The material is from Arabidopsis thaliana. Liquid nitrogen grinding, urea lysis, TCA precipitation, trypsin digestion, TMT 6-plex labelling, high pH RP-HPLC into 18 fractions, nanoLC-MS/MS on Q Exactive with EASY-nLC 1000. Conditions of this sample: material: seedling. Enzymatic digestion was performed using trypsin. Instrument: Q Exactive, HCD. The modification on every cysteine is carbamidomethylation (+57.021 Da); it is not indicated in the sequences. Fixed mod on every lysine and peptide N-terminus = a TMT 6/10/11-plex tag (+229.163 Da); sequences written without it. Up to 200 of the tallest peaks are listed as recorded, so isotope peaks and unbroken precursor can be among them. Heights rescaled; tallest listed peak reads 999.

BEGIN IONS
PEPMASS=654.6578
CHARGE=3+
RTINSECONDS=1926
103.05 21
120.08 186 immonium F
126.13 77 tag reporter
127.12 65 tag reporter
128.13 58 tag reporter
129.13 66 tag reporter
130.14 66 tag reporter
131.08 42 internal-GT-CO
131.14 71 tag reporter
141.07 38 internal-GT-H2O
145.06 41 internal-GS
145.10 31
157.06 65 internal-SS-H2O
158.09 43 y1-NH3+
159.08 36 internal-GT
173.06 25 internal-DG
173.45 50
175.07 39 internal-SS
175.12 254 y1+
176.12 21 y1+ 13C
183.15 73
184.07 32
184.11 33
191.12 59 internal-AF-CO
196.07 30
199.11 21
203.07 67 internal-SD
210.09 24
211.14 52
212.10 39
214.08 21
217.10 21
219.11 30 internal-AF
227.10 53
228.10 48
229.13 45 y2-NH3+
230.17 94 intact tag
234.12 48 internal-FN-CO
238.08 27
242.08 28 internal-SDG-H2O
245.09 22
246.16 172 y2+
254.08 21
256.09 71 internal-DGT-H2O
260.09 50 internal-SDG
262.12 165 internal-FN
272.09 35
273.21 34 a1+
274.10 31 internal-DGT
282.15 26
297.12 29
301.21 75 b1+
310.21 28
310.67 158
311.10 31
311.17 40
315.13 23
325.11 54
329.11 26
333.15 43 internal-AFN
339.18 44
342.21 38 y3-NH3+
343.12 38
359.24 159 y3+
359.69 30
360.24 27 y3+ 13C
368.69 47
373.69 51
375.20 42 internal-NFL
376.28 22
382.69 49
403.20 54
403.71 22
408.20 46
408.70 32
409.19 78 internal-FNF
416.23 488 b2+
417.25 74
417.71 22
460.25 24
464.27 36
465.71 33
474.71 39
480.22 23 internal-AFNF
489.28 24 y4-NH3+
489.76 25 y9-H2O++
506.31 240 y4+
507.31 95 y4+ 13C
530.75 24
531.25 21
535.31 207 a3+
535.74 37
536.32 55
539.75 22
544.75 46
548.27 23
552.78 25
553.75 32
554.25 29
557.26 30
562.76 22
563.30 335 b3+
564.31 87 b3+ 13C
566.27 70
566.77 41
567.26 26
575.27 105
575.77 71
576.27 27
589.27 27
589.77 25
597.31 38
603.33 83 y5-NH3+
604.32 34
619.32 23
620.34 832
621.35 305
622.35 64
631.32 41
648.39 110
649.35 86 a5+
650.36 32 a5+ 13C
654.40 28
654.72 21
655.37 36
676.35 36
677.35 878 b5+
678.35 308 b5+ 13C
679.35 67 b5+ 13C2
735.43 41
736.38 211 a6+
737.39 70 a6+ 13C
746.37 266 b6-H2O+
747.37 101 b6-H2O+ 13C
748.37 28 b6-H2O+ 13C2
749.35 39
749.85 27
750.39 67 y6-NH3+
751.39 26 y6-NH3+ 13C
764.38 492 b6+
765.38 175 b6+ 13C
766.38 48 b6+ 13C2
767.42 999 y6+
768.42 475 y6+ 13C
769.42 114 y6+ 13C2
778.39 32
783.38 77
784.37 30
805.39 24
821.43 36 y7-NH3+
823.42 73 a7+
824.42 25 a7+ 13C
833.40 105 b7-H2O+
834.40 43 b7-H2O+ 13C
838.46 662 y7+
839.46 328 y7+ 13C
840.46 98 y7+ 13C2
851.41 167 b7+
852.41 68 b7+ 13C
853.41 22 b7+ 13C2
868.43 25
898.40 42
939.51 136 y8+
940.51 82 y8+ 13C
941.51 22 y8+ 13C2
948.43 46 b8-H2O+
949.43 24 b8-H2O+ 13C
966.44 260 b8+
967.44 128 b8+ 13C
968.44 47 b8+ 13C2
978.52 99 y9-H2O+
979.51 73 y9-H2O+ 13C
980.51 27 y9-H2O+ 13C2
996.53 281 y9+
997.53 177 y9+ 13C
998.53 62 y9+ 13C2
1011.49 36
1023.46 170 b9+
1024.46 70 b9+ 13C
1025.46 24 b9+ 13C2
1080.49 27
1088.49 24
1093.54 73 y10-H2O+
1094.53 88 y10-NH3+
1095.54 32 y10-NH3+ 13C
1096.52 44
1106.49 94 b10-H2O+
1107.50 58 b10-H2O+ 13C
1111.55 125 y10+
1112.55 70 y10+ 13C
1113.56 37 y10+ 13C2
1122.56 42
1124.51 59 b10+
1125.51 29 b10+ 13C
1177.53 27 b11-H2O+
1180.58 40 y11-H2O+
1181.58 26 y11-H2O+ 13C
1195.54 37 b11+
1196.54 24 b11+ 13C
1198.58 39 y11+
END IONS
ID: ADFGGSSDGTAFNFLAR
Confidence: 0.99
Could also be: none found
PTMs: only the fixed ones | Formula: C84[13C]4H129N22[15N]O28 | Precursor mass error: +1.7 ppm | Cleavages seen: 14 of 16 | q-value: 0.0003 | Residues the ladder does not order: F12-N13